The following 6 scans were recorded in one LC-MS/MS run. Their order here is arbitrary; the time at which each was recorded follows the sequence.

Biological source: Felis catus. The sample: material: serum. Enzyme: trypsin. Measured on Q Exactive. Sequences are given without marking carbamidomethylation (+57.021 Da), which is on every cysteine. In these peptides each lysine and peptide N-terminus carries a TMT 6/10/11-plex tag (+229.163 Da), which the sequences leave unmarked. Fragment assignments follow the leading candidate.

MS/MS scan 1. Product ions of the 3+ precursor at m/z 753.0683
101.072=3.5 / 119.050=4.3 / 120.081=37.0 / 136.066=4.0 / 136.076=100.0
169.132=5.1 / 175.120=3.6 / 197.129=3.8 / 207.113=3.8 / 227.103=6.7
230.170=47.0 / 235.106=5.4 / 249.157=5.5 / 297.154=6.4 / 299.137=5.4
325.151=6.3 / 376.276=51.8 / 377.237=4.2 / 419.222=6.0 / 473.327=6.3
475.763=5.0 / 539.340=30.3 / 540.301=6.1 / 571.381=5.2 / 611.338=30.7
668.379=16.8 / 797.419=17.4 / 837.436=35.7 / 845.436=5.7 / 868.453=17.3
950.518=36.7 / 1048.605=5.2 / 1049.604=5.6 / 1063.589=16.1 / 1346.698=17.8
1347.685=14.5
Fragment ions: 376.28 is y1+ +K, 539.34 is y2+ +Y, 668.38 is y3+ +E, 797.42 is y4+ +E, 868.45 is y5+ +A, 377.24 is b1+ +F, 540.30 is b2+ +Y, 611.34 is b3+ +A, 837.44 is b5+ +PE, 950.52 is b6+ +L, 1063.59 is b7+ +L, 207.11 is YA-CO internal, 227.10 is PE internal, 235.11 is YA internal, 120.08 is imm F, 136.08 is imm Y, 230.17 is tag ion
Rank 1: FYAPELLYYAEEYK
Confidence: very high, 99%
tR = 118.6 min

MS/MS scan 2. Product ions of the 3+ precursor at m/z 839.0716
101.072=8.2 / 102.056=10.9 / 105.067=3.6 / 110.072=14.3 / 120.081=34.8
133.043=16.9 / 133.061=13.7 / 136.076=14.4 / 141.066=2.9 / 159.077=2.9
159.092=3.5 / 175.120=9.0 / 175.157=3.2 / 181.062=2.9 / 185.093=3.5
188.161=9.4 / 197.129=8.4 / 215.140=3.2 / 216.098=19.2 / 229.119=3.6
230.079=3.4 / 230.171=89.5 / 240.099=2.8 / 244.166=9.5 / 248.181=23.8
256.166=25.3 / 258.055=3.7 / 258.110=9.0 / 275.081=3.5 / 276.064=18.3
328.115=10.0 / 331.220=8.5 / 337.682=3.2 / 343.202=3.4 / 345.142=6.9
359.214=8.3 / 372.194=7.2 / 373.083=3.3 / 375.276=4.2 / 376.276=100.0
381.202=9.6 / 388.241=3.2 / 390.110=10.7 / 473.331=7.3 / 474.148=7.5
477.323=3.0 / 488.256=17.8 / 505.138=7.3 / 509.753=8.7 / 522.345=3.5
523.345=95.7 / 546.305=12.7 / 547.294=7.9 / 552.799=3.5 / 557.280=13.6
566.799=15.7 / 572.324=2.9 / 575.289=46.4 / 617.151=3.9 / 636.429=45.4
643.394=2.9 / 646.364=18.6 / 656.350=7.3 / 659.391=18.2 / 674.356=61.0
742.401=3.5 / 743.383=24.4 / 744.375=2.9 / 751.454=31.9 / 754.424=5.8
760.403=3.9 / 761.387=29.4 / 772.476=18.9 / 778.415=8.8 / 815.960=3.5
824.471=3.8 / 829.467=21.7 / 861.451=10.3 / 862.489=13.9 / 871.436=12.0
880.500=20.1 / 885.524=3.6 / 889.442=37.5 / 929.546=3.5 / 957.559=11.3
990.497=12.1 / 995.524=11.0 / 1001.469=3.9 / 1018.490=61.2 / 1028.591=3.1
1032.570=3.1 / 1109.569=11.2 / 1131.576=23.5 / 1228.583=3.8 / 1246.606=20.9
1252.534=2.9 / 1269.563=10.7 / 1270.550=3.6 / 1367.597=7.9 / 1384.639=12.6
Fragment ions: 376.28 is y1+ +K, 523.35 is y2+ +F, 636.43 is y3+ +L, 751.45 is y4+ +D, 880.50 is y5+ +E, 995.52 is y6+ +D, 1109.57 is y7+ +N, 359.21 is b1+ +E, 488.26 is b2+ +E, 575.29 is b3+ +S, 674.36 is b4+ +V, 761.39 is b5+ +S, 889.44 is b6+ +Q, 1018.49 is b7+ +E, 1131.58 is b8+ +I, 1246.61 is b9+ +D, 862.49 is y5-H2O+, 1367.60 is y9-NH3+, 557.28 is b3-H2O+, 656.35 is b4-H2O+, 743.38 is b5-H2O+, 871.44 is b6-H2O+, 1001.47 is b7-NH3+, 1228.58 is b9-H2O+, 331.22 is a1+, 547.29 is a3+, 646.36 is a4+, 861.45 is a6+, 990.50 is a7+, 216.10 is SQ internal, 229.12 is ID internal, 230.08 is ND internal, 240.10 is QE-H2O internal, 258.11 is QE internal, 275.08 is CN internal, 276.06 is DC internal, 345.14 is SQE internal, 390.11 is DCN internal, 474.15 is NDED internal, 505.14 is DCND internal, 101.07 is imm Q, 102.06 is imm E, 120.08 is imm F, 133.04 is imm C(cam), 230.17 is tag ion
Rank 1: EESVSQEIDCNDEDLFK
Confidence: very high, 99%
tR = 80.9 min

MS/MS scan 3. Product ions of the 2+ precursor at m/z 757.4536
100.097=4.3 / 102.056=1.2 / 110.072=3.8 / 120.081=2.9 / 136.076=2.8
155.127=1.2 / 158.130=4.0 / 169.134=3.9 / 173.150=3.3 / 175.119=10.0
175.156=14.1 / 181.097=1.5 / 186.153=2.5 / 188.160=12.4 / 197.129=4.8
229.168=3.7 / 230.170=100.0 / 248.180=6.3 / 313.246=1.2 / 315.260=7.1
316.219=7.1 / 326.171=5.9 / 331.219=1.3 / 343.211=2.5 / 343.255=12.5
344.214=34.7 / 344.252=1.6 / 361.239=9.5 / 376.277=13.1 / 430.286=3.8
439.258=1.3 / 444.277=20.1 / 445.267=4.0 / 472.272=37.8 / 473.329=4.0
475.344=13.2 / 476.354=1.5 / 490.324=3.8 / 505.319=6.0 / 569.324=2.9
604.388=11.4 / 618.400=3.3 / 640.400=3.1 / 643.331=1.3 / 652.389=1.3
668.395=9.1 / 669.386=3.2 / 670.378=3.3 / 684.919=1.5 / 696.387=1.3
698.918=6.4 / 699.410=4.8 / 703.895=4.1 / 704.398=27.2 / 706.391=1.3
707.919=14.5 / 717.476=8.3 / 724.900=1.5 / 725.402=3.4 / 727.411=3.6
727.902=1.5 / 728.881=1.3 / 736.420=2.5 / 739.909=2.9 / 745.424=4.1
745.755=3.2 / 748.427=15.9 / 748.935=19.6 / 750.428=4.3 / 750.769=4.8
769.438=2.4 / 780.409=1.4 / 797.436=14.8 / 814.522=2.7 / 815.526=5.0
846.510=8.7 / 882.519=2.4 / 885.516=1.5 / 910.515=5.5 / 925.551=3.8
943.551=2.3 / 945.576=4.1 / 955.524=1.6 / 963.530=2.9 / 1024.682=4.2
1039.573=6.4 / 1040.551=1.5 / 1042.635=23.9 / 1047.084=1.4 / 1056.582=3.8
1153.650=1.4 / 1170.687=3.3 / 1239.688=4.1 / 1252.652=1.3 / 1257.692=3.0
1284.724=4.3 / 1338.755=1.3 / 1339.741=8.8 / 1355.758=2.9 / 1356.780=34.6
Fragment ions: 475.34 is y2+ +KV, 604.39 is y3+ +E, 717.48 is y4+ +I, 846.51 is y5+ +E, 945.58 is y6+ +V, 1042.64 is y7+ +P, 1170.69 is y8+ +Q, 344.21 is b1+ +N, 472.27 is b2+ +Q, 569.32 is b3+ +P, 668.40 is b4+ +V, 797.44 is b5+ +E, 910.52 is b6+ +I, 1039.57 is b7+ +E, 698.92 is b8++ +K, 1153.65 is y8-NH3+, 780.41 is b5-NH3+, 316.22 is a1+, 444.28 is a2+, 640.40 is a4+, 769.44 is a5+, 882.52 is a6+, 748.94 is precursor-NH3++, 326.17 is PVE internal, 439.26 is PVEI internal, 925.55 is PVEIEK internal, 102.06 is imm E, 230.17 is tag ion
Rank 1: NQPVEIEKV
Confidence: very high, 99%
tR = 65.7 min

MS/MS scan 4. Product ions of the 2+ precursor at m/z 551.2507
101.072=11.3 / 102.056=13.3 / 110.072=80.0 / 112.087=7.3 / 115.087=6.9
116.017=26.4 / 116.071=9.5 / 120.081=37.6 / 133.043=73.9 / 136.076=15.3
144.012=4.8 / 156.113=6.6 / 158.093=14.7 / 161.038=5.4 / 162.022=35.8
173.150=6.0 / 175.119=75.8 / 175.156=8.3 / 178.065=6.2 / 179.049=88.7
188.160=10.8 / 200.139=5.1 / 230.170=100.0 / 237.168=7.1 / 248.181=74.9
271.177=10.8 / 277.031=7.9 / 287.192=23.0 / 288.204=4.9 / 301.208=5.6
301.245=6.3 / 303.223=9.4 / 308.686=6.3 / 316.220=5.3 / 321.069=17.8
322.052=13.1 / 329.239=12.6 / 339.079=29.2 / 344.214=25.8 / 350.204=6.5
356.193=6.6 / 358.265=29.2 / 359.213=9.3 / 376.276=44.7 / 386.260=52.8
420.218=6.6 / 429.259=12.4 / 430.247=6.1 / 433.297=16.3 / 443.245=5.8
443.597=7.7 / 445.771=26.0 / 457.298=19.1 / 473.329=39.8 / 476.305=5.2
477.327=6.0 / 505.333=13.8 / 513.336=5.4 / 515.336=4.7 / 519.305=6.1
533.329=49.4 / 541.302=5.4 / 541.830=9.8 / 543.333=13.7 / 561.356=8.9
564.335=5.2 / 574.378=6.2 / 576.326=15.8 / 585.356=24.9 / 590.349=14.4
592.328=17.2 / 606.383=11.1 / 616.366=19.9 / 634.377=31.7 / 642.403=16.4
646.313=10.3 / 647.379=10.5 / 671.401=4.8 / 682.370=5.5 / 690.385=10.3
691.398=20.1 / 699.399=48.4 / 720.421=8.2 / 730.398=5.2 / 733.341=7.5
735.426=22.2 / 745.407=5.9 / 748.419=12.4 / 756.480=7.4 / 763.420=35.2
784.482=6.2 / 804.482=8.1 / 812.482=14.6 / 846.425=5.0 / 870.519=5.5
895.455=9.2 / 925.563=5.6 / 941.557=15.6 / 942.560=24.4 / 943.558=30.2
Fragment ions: 179.05 is y1+ +C, 339.08 is y2+ +C, 287.19 is b1+ +G, 386.26 is b2+ +V, 533.33 is b3+ +F, 634.38 is b4+ +T, 763.42 is b5+ +E, 161.04 is y1-H2O+, 321.07 is y2-H2O+, 616.37 is b4-H2O+, 745.41 is b5-H2O+, 358.27 is a2+, 505.33 is a3+, 606.38 is a4+, 735.43 is a5+, 102.06 is imm E, 120.08 is imm F, 133.04 is imm C(cam), 230.17 is tag ion
Rank 1: GVFTECC
Confidence: very high, 99%
tR = 71.0 min

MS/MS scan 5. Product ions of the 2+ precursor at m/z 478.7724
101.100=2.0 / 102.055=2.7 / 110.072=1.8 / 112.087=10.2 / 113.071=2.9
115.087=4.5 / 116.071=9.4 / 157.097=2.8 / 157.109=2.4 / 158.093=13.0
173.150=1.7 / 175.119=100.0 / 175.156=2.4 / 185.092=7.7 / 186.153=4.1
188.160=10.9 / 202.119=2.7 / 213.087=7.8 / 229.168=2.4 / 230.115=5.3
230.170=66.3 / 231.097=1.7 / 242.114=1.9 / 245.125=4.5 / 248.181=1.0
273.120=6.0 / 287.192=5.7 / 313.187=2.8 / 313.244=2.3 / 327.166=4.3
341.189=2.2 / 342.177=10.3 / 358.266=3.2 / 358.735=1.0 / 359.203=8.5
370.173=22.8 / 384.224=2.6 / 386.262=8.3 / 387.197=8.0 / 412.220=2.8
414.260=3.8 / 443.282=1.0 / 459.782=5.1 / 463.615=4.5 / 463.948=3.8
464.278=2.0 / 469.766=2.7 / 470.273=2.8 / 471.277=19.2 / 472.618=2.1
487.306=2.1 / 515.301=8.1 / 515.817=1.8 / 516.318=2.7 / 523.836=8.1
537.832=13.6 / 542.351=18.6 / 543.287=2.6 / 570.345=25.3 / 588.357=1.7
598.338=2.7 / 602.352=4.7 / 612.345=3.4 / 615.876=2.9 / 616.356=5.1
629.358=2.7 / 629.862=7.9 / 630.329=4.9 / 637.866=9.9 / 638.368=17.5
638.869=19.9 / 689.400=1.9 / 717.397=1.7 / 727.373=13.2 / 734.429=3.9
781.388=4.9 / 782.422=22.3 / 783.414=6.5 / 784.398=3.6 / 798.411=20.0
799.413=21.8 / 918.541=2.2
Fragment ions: 175.12 is y1+ +R, 387.20 is y3+ +PD, 543.29 is y5+ +GV, 630.33 is y6+ +S, 414.26 is b2+ +PS, 471.28 is b3+ +G, 570.35 is b4+ +V, 782.42 is b6+ +PD, 157.11 is y1-H2O+, 158.09 is y1-NH3+, 273.12 is y2-NH3+, 370.17 is y3-NH3+, 386.26 is a2+, 443.28 is a3+, 542.35 is a4+, 469.77 is precursor-H2O++, 112.09 is imm R-NH3, 230.17 is tag ion
Rank 1: PSGVPDR
Confidence: high, 90%
tR = 43.7 min

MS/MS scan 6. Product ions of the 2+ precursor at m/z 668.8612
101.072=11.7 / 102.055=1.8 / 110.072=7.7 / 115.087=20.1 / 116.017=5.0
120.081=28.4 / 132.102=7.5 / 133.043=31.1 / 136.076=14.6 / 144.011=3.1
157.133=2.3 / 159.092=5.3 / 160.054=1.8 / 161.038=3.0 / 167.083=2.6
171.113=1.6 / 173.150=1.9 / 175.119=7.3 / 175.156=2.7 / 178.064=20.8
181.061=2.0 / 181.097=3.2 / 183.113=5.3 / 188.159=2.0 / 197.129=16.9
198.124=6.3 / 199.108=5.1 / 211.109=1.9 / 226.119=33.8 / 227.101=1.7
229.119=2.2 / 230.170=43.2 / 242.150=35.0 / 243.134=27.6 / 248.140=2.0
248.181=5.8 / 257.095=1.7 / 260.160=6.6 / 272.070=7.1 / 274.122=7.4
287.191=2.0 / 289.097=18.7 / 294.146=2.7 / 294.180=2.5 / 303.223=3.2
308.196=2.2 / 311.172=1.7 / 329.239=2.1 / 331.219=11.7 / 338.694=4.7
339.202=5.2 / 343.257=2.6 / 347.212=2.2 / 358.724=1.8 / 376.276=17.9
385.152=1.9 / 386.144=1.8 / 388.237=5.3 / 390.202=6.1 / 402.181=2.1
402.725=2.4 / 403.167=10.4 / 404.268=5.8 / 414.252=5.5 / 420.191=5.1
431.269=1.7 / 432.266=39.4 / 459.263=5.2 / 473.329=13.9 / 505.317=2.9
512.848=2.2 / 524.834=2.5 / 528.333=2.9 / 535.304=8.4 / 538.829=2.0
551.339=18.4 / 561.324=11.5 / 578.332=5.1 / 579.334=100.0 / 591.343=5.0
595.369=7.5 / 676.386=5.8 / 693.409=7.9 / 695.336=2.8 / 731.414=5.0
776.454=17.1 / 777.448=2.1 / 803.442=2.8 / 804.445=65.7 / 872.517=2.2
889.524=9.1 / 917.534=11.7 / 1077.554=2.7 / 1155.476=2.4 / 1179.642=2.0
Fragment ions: 132.10 is y1+ +L, 260.16 is y2+ +Q, 420.19 is y3+ +C, 331.22 is b1+ +T, 432.27 is b2+ +T, 579.33 is b3+ +F, 676.39 is b4+ +P, 804.45 is b5+ +Q, 917.53 is b6+ +L, 1077.55 is b7+ +C, 242.15 is y2-H2O+, 243.13 is y2-NH3+, 402.18 is y3-H2O+, 403.17 is y3-NH3+, 414.25 is b2-H2O+, 561.32 is b3-H2O+, 303.22 is a1+, 404.27 is a2+, 551.34 is a3+, 776.45 is a5+, 198.12 is PQ-CO internal, 226.12 is PQ internal, 274.12 is LC internal, 289.10 is CQ internal, 339.20 is PQL internal, 101.07 is imm Q, 120.08 is imm F, 133.04 is imm C(cam), 230.17 is tag ion
Rank 1: TTFPQLCQL
Confidence: very high, 99%
tR = 91.6 min